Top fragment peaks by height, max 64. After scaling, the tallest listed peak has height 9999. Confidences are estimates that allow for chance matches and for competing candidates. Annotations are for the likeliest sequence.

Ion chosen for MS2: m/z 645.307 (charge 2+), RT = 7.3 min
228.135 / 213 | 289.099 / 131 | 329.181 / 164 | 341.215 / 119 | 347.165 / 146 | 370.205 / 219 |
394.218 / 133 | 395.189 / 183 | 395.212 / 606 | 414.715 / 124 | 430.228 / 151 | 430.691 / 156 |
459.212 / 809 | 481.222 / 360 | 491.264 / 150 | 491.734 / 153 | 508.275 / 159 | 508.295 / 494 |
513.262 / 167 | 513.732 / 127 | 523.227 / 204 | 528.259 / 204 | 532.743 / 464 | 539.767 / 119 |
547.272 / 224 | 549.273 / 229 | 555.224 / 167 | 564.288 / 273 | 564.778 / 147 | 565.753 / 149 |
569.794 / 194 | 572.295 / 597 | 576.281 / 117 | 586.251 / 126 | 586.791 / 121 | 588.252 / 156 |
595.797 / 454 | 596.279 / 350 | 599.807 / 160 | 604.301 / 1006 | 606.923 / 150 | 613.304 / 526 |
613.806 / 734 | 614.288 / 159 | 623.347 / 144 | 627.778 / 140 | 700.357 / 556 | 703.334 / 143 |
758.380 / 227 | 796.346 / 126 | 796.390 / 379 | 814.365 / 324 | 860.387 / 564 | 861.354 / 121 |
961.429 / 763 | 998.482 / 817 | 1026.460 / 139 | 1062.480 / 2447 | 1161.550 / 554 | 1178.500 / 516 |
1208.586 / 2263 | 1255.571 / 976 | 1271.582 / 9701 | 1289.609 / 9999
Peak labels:
228.14 b2
329.18 b3
395.21 y3-64
430.23 b4
430.69 y6^2
459.21 y3
481.22 y7^2
508.30 y4-64
523.23 y8-17^2
572.30 y4
613.30 prec-64^2
613.81 prec-64^2 isotope
700.36 y5
796.39 y6-64
814.37 b7-17
860.39 y6
961.43 y7
998.48 y8-64
1062.48 y8
1161.55 y9
1289.61 prec
ID: QVTTC[+57.0215]QLHM[+15.9949]R
Reliability: high
Alternatives: none found
Modifications: carbamidomethylation on C5 and oxidation on M9 | Chemical formula: C51H88N18O17S2 | Monoisotopic mass: 1288.6016 Da | Bond coverage: 7 of 9 | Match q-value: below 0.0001 | Taxon: Akkermansia muciniphila

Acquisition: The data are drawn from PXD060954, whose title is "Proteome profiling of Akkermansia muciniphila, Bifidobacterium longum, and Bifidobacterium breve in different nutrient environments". The sample was prepared from Akkermansia muciniphila ATCC BAA-835. The protease here was trypsin. Run on timsTOF Pro.